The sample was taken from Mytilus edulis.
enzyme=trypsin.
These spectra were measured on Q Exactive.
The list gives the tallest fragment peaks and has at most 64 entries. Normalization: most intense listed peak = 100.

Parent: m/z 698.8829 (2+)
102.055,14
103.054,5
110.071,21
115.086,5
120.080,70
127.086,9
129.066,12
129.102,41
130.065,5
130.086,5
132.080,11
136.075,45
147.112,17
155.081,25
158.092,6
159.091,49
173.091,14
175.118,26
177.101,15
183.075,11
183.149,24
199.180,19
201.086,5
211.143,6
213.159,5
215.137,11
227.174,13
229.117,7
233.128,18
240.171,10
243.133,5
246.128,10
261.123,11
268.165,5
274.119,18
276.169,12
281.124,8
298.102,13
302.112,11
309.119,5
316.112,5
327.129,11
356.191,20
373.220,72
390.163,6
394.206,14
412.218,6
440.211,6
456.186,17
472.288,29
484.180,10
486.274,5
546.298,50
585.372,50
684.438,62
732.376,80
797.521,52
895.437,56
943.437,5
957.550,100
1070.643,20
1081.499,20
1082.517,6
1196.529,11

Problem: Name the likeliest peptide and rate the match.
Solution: GDGPIC[Carbamidomethyl]LVLVPTR (secure)

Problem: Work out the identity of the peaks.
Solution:
158.092,y1-NH3
175.118,y1
268.165,internal GPI
276.169,y2
309.119,b4-H2O
327.129,b4
356.191,y3-NH3
373.220,y3
412.218,a5
440.211,b5
472.288,y4
486.274,internal IC[Carbamidomethyl]LV
585.372,y5
684.438,y6
797.521,y7
957.550,y8
1070.643,y9

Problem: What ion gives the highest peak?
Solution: Ion: y8. m/z: 957.550. Corresponds to the last 8 residues (CLVLVPTR), charge 1+.